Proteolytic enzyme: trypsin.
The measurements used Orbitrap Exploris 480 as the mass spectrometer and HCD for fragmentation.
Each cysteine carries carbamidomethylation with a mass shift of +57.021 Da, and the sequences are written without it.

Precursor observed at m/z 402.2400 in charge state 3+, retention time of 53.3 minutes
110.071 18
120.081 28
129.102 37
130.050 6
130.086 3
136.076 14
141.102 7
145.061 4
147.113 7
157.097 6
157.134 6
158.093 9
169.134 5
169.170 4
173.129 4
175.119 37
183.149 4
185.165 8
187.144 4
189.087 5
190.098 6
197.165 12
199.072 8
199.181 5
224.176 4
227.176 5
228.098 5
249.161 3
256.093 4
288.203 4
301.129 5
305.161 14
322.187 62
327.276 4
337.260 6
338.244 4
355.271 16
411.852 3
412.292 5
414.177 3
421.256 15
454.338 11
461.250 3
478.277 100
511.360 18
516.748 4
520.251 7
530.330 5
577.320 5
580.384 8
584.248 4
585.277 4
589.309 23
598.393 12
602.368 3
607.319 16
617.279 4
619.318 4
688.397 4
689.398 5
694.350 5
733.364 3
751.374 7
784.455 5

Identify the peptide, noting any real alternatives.
KLIVGSEGVFR
Est. probability: 0.99

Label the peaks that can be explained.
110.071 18 n/a
120.081 28 immonium F
129.102 37 int VG-28
130.050 6 n/a
130.086 3 n/a
136.076 14 n/a
141.102 7 n/a
145.061 4 int GS
147.113 7 n/a
157.097 6 int VG
157.134 6 n/a
158.093 9 y1-17
169.134 5 b3-18^2
169.170 4 n/a
173.129 4 n/a
175.119 37 y1
183.149 4 n/a
185.165 8 n/a
187.144 4 n/a
189.087 5 n/a
190.098 6 n/a
197.165 12 n/a
199.072 8 n/a
199.181 5 int LI-28
224.176 4 b2-18
227.176 5 int LI
228.098 5 n/a
249.161 3 n/a
256.093 4 n/a
288.203 4 n/a
301.129 5 n/a
305.161 14 y2-17
322.187 62 y2
327.276 4 a3
337.260 6 b3-18
338.244 4 b3-17
355.271 16 b3
411.852 3 n/a
412.292 5 n/a
414.177 3 n/a
421.256 15 y3
454.338 11 b4
461.250 3 y4-17
478.277 100 y4
511.360 18 b5
516.748 4 n/a
520.251 7 n/a
530.330 5 n/a
577.320 5 n/a
580.384 8 b6-18
584.248 4 n/a
585.277 4 n/a
589.309 23 y5-18
598.393 12 b6
602.368 3 n/a
607.319 16 y5
617.279 4 n/a
619.318 4 n/a
688.397 4 n/a
689.398 5 n/a
694.350 5 y6
733.364 3 y7-18
751.374 7 y7
784.455 5 b8

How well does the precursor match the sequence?
Calculated m/z 402.2398 implies an error of +0.5 ppm.